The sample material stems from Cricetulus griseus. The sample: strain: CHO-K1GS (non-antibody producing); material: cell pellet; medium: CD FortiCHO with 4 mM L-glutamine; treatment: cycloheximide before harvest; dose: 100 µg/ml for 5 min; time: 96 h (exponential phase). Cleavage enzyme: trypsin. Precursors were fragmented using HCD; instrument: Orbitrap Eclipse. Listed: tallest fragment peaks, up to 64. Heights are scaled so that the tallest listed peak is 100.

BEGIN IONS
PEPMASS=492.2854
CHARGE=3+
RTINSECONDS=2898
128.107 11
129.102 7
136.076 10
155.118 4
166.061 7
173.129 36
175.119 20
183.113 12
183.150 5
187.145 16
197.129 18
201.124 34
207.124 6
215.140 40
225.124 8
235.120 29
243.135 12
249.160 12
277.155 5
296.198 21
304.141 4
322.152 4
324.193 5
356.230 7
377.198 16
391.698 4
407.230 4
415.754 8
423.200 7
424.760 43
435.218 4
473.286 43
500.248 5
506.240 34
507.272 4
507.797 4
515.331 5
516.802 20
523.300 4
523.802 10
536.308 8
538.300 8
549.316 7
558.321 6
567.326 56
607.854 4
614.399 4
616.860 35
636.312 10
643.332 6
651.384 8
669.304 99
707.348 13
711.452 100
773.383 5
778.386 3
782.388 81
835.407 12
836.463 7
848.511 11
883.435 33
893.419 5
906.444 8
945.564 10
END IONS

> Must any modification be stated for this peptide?
No.

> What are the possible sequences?
* ELVTSPHPVQLVR: almost certain, 99%

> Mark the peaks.
y1 at 175.119, a2 at 215.140, b2-H2O at 225.124, b2 at 243.135, internal-SPH-H2O at 304.141, internal-SPH at 322.152, b3-H2O at 324.193, y6++ at 356.230, internal-TSPH at 423.200, y7++ at 424.760, y8++ at 473.286, y9-H2O++ at 507.797, y4 at 515.331, y9++ at 516.802, y10-H2O++ at 558.321, y10++ at 567.326, y11-H2O++ at 607.854, y5 at 614.399, y11++ at 616.860, y6 at 711.452, y7 at 848.511, y8 at 945.564
Probably co-isolated: VTIYEAMR [z=2] - b2 at 201.124, y3 at 377.198, y4 at 506.240, y5 at 669.304, y6 at 782.388, y7 at 883.435